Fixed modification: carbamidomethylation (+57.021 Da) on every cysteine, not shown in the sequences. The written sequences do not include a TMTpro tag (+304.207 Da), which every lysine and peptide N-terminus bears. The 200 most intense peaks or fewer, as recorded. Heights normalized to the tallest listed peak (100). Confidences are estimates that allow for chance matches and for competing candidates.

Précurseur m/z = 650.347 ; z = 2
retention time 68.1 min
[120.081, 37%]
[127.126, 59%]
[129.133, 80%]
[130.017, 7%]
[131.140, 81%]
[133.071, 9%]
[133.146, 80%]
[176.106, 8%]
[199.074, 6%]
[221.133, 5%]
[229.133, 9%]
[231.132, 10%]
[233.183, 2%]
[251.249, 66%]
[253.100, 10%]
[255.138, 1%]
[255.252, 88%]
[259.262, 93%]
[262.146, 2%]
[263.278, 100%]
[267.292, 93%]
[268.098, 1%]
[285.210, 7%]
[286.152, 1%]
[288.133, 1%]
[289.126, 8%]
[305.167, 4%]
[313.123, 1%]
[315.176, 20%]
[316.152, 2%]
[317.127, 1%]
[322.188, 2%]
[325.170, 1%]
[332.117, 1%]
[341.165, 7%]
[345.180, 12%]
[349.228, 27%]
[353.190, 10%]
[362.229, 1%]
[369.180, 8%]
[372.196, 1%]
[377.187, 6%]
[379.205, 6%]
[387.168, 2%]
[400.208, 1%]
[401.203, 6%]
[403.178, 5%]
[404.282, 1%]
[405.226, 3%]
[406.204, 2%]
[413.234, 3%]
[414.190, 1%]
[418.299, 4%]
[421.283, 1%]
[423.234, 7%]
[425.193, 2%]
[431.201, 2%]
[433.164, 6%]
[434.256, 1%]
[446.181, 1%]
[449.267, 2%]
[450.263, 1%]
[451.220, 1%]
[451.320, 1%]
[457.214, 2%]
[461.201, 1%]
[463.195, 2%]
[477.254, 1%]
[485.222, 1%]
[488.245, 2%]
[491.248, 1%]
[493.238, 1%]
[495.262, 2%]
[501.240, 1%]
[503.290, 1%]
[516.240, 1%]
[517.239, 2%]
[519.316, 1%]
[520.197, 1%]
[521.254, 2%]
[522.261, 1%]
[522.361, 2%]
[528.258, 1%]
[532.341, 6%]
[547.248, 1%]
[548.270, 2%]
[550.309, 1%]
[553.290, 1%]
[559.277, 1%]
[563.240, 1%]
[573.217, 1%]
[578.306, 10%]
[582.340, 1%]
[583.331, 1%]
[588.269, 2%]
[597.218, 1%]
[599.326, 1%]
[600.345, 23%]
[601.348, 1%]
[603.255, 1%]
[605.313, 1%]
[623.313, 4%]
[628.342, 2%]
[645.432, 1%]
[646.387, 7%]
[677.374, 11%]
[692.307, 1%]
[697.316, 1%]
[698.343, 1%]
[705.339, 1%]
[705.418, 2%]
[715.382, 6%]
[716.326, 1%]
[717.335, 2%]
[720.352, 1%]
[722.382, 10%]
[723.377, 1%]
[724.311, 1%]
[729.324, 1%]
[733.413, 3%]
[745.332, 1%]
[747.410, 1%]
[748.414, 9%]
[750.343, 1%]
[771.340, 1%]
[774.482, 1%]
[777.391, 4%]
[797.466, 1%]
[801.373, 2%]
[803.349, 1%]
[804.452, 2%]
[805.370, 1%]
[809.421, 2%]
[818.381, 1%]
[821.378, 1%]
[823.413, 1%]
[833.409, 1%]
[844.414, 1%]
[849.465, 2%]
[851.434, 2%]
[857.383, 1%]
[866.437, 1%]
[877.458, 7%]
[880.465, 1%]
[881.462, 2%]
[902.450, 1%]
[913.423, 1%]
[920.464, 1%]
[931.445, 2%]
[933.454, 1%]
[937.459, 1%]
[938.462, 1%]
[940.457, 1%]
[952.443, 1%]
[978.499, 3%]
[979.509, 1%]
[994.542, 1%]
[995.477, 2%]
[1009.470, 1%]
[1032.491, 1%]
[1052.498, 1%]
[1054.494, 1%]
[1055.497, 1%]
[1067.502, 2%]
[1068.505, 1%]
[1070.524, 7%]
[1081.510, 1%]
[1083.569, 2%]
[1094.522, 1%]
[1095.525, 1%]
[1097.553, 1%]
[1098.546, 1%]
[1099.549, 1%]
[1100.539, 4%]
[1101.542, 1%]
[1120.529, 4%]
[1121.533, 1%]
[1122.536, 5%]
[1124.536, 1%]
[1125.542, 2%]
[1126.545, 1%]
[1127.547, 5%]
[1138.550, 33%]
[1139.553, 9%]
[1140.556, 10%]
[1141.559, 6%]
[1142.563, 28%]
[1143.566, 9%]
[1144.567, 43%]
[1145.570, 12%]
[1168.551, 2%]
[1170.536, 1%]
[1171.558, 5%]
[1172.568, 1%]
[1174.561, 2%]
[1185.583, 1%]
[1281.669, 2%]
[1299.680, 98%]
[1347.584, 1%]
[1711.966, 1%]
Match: GSEVAETFR (probable)
Chemical formula: C50[13C]7H91N13[15N]2O19; Theoretical neutral mass: 1298.6791 Da; Share of listed intensity explained: 33%; Bonds covered: 6 of 8; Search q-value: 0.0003; Measured neutral mass: 1298.679 Da
Peak assignments:
- 322.19: y2 +FR
- 423.23: y3 +T
- 623.31: y5 +AE
- 722.38: y6 +V
- 851.43: y7 +E
- 449.27: b2 +GS
- 578.31: b3 +E
- 677.37: b4 +V
- 748.41: b5 +A
- 877.46: b6 +E
- 978.50: b7 +T
- 405.23: y3-H2O
- 406.20: y3-NH3
- 833.41: y7-H2O
- 550.31: a3
- 849.47: a6
- 1299.68: precursor
- 120.08: imm(F)
- 127.13: reporter
- 129.13: reporter
- 131.14: reporter
- 133.15: reporter
- 979.51: b7 13C
Probably mixed in: INNSADTSEDPSLQR (3+), giving y4 503.29, b2 532.34, y5 600.35, b3 646.39, b4 733.41, b5 804.45, y7 844.41, y8 931.45, y9 1032.49

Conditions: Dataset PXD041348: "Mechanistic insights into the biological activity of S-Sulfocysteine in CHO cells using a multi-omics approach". In terms of species, the sample is from Cricetulus griseus. Experimental condition: run type: fraction series; strain: CHO-K1 GS; material: cells; extract: tryptic peptides, high pH reversed-phase fraction; fraction: fraction 1. Digestion enzyme: trypsin. The spectra were recorded on timsTOF Pro.